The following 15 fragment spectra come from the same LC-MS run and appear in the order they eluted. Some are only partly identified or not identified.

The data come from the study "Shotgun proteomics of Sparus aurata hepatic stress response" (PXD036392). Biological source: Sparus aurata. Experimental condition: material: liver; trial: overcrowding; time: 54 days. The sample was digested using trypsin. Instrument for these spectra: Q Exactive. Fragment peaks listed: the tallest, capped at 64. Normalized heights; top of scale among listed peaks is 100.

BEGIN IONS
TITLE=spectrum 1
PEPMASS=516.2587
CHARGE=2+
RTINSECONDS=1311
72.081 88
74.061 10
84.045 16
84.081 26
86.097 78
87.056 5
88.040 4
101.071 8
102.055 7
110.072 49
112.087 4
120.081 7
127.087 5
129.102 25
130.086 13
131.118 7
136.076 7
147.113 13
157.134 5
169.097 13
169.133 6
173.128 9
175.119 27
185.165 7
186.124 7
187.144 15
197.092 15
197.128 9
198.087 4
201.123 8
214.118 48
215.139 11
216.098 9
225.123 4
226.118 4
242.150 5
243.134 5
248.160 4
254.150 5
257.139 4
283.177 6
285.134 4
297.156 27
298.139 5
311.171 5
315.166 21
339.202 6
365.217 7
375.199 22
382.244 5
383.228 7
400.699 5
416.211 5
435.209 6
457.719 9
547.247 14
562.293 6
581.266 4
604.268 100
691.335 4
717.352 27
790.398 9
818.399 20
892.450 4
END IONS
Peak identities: y1 +R 175.119 | y3 +AE 375.199 | y5 +GD 547.247 | y6 +G 604.268 | y7 +L 717.352 | y8 +T 818.399 | b2 +VN 214.118 | b3 +T 315.166 | y8-H2O++ 400.699 | y9-H2O++ 457.719 | b2-NH3 197.092 | b3-H2O 297.156 | b3-NH3 298.139 | a2 186.124 | internal-TL-CO 187.144 | internal-TL-H2O 197.128 | internal-NT-H2O 198.087 | internal-TL 215.139 | internal-NT 216.098 | imm V 72.081 | imm T 74.061 | imm E-H2O 84.045 | imm L/I 86.097 | imm N 87.056 | imm D 88.040 | imm E 102.055 | imm R-NH3 112.087
Peptide: VNTLGGDAER
Probability: 99%
Other possibilities: none close
Precursor error: -1.4 ppm
Organism: Sparus aurata
Precursor neutral mass: 1030.503 Da
Order not fixed by the main ion series: V1-N2, G6-D7, A8-E9

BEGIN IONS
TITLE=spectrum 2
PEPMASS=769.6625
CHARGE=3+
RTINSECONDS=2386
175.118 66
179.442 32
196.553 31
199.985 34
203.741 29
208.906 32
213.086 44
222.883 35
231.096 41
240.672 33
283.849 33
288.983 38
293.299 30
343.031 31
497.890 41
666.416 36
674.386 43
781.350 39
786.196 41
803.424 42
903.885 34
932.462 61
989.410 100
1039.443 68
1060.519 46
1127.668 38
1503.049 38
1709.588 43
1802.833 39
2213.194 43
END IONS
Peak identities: y1 +R 175.118 | y5 674.386 | y6 +E 803.424 | y7 +E 932.462 | y8 +Q 1060.519 | y12++ 781.350 | y16++ 989.410 | b2 +ET 231.096 | b2-H2O 213.086
Peptide: ETVGDDEQDEEQEEEEIKR
Probability: 90%
Other possibilities: none close
Precursor error: -0.6 ppm
Organism: Sparus aurata
Precursor neutral mass: 2305.966 Da
Order not fixed by the main ion series: E1-T2, G4-E7, Q8-E11, E15-K18

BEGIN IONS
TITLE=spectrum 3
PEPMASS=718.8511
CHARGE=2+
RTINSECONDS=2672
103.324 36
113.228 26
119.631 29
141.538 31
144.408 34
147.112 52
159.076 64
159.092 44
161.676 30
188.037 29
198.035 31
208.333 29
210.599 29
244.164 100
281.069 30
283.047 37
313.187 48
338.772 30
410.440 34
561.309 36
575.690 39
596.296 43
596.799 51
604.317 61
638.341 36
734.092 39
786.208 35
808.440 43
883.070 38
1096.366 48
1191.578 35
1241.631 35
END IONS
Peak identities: y1 +K 147.112 | y2 +P 244.164 | y5 +AHW 638.341 | y7 +GL 808.440 | y11 1191.578 | y11++ 596.296 | b2 +TG 159.076 | imm W 159.092 | y11++ 13C 596.799
Peptide: TGSPNGDGLAHWPK
Probability: 90%
Other possibilities: none close
Precursor error: +2.2 ppm
Precursor neutral mass: 1435.688 Da
Order not fixed by the main ion series: T1-G2, P4-D7, G8-L9, A10-W12

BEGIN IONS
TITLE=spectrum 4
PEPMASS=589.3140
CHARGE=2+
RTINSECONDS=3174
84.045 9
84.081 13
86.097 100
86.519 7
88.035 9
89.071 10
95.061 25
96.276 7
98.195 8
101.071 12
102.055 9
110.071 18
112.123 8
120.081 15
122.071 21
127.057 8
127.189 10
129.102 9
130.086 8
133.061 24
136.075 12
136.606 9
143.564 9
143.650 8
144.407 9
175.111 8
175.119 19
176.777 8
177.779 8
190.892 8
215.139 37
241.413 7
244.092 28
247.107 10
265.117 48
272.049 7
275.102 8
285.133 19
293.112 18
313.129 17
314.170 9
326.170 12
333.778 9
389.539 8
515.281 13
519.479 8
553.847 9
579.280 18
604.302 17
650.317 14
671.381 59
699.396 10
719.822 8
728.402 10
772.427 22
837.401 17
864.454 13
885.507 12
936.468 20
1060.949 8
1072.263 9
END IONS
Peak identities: y1 +R 175.119 | y6 671.381 | y7 +T 772.427 | y8 +I 885.507 | b2 +EY 293.112 | b5 +ITP 604.302 | b2-H2O 275.102 | a1 102.055 | a2 265.117 | imm E-H2O 84.045 | imm L/I 86.097 | imm Q 101.071 | imm Y 136.075
Peptide: EYITPAQISR
Probability: 99%
Other possibilities: none close
Precursor error: -0.4 ppm
Organism: Sparus aurata
Precursor neutral mass: 1176.613 Da
Order not fixed by the main ion series: E1-Y2, A6-S9

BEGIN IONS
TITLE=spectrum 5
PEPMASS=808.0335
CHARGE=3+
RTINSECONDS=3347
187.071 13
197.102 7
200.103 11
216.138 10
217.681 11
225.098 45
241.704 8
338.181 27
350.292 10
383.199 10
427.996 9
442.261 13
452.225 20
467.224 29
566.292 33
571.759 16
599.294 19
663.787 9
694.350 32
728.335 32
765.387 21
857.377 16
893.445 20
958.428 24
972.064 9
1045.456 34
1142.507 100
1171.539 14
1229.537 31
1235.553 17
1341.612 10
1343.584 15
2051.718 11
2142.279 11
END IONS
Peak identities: y3 +YNR 452.225 | y4 +F 599.294 | y5 +E 728.335 | y6 +E 857.377 | y7 +T 958.428 | y8 +S 1045.456 | y9 +P 1142.507 | y9++ 571.759 | y10 +S 1229.537 | y11 +N 1343.584 | b2 +SH 225.098 | b3 +L 338.181 | b4 +E 467.224 | b5 +V 566.292 | b6 +Q 694.350 | b7 +A 765.387 | b7++ 383.199 | b8 +Q 893.445 | y11-NH3++ 663.787 | a2 197.102 | internal-GE 187.071 | internal-QA 200.103
Peptide: SHLEVQAQGENSPSTEEFYNR
Probability: 99%
Other possibilities: none close
Precursor error: -1.9 ppm
Organism: Sparus aurata
Precursor neutral mass: 2421.079 Da
Order not fixed by the main ion series: S1-H2, G9-E10, Y19-R21

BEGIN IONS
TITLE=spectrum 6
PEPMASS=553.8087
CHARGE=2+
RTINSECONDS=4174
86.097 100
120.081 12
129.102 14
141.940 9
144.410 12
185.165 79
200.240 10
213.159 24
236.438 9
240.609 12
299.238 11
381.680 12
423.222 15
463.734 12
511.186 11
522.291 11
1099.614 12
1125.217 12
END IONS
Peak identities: y3 +FEK 423.222 | y4 +V 522.291 | b2 +VL 213.159 | y1-H2O 129.102 | a2 185.165 | imm L/I 86.097 | imm F 120.081
Peptide: VLGSEVVFEK
Probability: 90%
Other possibilities: none close
Precursor error: +0.8 ppm
Organism: Sparus aurata
Precursor neutral mass: 1105.603 Da
Order not fixed by the main ion series: V1-L2, G3-V6, F8-K10

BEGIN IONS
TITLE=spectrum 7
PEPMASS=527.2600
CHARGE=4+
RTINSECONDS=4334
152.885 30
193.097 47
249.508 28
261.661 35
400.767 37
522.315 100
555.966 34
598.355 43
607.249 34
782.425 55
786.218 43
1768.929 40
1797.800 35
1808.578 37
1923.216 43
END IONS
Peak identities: y4 522.315 | y4++ 261.661 | y6 +PY 782.425
Peptide: MQAASHEPPEFVPYPHLR
Probability: 60%
Other possibilities: another sequence or form, probability 40%
Precursor neutral mass: 2105.011 Da

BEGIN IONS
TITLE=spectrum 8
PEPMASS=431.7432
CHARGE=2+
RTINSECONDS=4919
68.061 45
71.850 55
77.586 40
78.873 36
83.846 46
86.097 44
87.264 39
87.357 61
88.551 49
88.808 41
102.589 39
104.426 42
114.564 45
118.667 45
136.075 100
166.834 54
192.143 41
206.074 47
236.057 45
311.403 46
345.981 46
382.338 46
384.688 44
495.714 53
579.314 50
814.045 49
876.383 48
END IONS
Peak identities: b6 579.314
Peptide: [Gln->pyro-Glu]-QVAPVTHK
Probability: 60%
Other possibilities: another sequence or form, probability 40%
Precursor neutral mass: 861.472 Da

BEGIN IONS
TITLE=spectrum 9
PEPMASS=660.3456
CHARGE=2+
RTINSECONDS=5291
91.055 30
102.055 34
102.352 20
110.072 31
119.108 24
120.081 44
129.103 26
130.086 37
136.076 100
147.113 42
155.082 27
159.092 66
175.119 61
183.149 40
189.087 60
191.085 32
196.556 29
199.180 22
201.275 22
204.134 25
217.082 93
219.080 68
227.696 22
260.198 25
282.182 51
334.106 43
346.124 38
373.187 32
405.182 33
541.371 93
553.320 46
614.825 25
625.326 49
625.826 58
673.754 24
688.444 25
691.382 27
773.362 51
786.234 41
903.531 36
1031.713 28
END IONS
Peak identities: y1 +K 147.113 | y2 +L 260.198 | y5 +PAL 541.371 | y6 +F 688.444 | y8 +NT 903.531 | b2 +SE 217.082 | b3 +E 346.124 | y1-H2O 129.103 | y1-NH3 130.086 | a2 189.087 | internal-PAL 282.182 | imm E 102.055 | imm F 120.081
Peptide: SEEANTFPALLK
Probability: 99%
Other possibilities: none close
Precursor error: -0.2 ppm
Organism: Sparus aurata
Precursor neutral mass: 1318.677 Da
Order not fixed by the main ion series: S1-E2, N5-T6, P8-L10

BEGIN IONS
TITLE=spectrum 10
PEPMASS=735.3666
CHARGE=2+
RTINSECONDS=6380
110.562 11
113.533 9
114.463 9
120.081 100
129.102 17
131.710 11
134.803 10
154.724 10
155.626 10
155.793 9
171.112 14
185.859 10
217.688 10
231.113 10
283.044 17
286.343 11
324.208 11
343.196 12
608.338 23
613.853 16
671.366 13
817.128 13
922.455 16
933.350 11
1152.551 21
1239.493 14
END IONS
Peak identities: y5 608.338 | y8 +DAQ 922.455 | y10 +TE 1152.551 | b2 +LG 171.112 | y1-H2O 129.102 | imm F 120.081
Peptide: LGFTEDAQSLFNK
Probability: 90%
Other possibilities: none close
Precursor error: -0.8 ppm
Organism: Sparus aurata
Precursor neutral mass: 1468.719 Da
Order not fixed by the main ion series: L1-G2, T4-E5, D6-Q8, S9-K13

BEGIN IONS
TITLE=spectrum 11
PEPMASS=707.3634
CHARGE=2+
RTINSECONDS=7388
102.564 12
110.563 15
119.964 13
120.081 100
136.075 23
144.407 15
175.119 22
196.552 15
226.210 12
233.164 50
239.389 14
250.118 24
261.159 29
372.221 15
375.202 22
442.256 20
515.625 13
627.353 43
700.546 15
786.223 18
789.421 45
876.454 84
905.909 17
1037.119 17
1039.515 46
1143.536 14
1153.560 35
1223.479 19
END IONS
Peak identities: y1 +R 175.119 | y6 789.421 | y7 +S 876.454 | y8 +Y 1039.515 | y9 +N 1153.560 | b2 +LF 261.159 | b3 +N 375.202 | a2 233.164 | imm F 120.081 | imm Y 136.075
Peptide: LFNYSSWEVLR
Probability: 99%
Other possibilities: none close
Precursor error: +2.4 ppm
Organism: Sparus aurata
Precursor neutral mass: 1412.712 Da
Order not fixed by the main ion series: L1-F2, S6-L10

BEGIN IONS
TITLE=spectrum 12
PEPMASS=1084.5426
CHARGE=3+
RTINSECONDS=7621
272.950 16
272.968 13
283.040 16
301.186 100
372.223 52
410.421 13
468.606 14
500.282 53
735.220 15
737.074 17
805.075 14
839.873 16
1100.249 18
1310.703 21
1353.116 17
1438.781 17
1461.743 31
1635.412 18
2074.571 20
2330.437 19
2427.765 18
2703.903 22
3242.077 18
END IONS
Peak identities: y3 +PGK 301.186 | y4 +A 372.223 | y6 +GA 500.282 | y13 1310.703
Peptide: VASELESEGLMAEEAPAVQAQQQELLGAAPGK
Probability: 60%
Other possibilities: another sequence or form, probability 40%
Precursor neutral mass: 3250.606 Da

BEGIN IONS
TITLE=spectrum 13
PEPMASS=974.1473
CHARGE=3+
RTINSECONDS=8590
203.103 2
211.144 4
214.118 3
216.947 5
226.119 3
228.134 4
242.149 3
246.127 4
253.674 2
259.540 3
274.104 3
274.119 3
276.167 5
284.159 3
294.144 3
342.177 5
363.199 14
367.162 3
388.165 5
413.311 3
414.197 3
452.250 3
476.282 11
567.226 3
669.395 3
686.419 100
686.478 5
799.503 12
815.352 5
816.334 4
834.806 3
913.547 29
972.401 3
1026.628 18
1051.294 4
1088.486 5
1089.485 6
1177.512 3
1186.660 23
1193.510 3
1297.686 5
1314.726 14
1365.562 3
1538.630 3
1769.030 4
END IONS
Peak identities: y2 +TR 276.167 | y3 +S 363.199 | y4 +L 476.282 | y6 +PI 686.419 | y7 +I 799.503 | y8 +N 913.547 | y9 +L 1026.628 | y10 +C[Carbamidomethyl] 1186.660 | y11 +Q 1314.726 | b14 1365.562 | y6-NH3 669.395 | y11-NH3 1297.686 | b3-H2O 226.119 | b8-H2O 815.352 | b8-NH3 816.334 | b11-H2O 1088.486 | internal-IP 211.144 | internal-LN 228.134 | internal-QL 242.149 | internal-C[Carbamidomethyl]L-CO 246.127 | internal-C[Carbamidomethyl]L 274.119 | internal-C[Carbamidomethyl]LN 388.165 | internal-GDQL 414.197 | b11-H2O 13C 1089.485
Peptide: VSGWGNTMSSVSGDQLQC[Carbamidomethyl]LNIPILSTR
Probability: 90%
Other possibilities: none close
Precursor error: -0.6 ppm
Precursor neutral mass: 2919.420 Da
Order not fixed by the main ion series: V1-D14, Q15-L16, P22-I23, T26-R27

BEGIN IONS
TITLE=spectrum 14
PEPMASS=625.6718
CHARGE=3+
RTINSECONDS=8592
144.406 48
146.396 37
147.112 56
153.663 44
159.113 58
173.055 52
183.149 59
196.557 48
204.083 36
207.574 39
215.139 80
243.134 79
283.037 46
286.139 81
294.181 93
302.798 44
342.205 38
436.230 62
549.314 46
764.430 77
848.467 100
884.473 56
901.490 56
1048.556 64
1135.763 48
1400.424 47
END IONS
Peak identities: y1 +K 147.112 | y2 +F 294.181 | y7 764.430 | y8 +H 901.490 | y9 +F 1048.556 | b2 +DG 173.055 | b3 +L 286.139
Peptide: DGLSVLELFHGQTLAFK
Probability: 90%
Other possibilities: none close
Precursor error: -0.1 ppm
Organism: Sparus aurata
Precursor neutral mass: 1873.994 Da
Order not fixed by the main ion series: D1-G2, S4-L8, G11-A15

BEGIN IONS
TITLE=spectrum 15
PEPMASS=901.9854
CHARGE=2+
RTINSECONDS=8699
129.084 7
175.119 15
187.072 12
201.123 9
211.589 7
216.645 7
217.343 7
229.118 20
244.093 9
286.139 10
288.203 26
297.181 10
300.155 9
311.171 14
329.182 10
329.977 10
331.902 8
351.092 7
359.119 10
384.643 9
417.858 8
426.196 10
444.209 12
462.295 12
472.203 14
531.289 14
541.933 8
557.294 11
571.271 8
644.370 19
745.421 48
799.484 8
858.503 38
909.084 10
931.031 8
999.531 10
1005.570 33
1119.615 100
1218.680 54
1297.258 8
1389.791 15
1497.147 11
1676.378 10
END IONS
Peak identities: y1 +R 175.119 | y2 +I 288.203 | y4 +NE 531.289 | y5 +I 644.370 | y6 +T 745.421 | y7 +I 858.503 | y8 +F 1005.570 | y9 +N 1119.615 | y10 +V 1218.680 | b2 +LD 229.118 | b3 +A 300.155 | b5 +DG 472.203 | a2 201.123 | a5 444.209 | internal-DA 187.072 | internal-NE 244.093 | internal-DGL 286.139 | internal-TIN-H2O 311.171 | internal-TIN 329.182 | internal-DADG 359.119
Peptide: LDADGLVNFITINEIR
Probability: 99%
Other possibilities: none close
Precursor error: -0.6 ppm
Organism: Sparus aurata
Precursor neutral mass: 1801.956 Da
Order not fixed by the main ion series: L1-D2, D4-G5, N13-E14